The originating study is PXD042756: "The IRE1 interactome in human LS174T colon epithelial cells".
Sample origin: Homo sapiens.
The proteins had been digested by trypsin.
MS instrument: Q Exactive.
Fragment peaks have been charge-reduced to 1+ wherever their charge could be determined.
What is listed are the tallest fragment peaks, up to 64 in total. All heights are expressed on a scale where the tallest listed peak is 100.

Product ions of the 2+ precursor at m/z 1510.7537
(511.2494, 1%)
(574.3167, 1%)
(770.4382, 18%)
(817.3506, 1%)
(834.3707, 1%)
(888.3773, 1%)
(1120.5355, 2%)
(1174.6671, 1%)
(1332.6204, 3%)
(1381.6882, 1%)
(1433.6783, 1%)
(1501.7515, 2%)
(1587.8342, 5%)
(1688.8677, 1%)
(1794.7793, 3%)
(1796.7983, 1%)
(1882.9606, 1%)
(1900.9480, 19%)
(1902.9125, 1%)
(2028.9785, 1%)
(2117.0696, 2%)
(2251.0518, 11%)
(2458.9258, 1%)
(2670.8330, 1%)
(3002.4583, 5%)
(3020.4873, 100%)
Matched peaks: y5 = 574.3167; y7 +PV = 770.4382; y11 = 1174.6671; y15 = 1587.8342; y16 +T = 1688.8677; y18 +PD = 1900.9480; b7 = 834.3707; b10 +ASK = 1120.5355; b12 +PD = 1332.6204; b13 +T = 1433.6783; b21 = 2251.0518; y18-18 = 1882.9606; b7-17 = 817.3506; b8-17 = 888.3773; precursor-18^2+ = 1501.7515; precursor = 3020.4873; int. PVANE = 511.2494
First choice: AWEGNYLASKPDTPQTSGTFVPVANELK (very likely, 90%)
PTMs: none
Calculated monoisotopic mass: 3019.4927 Da
Explained intensity: 91%
Cleavages seen: 7 of 27
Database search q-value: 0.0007
Protein match: Unconventional myosin-Id (MYO1D, O94832)
Position in protein: 822-849
Precursor neutral mass: 3019.493 Da
Order not fixed by the main ion series: A1-L7, A8-K10, P11-D12, P14-S17, G18-V21, P22-V23, A24-K28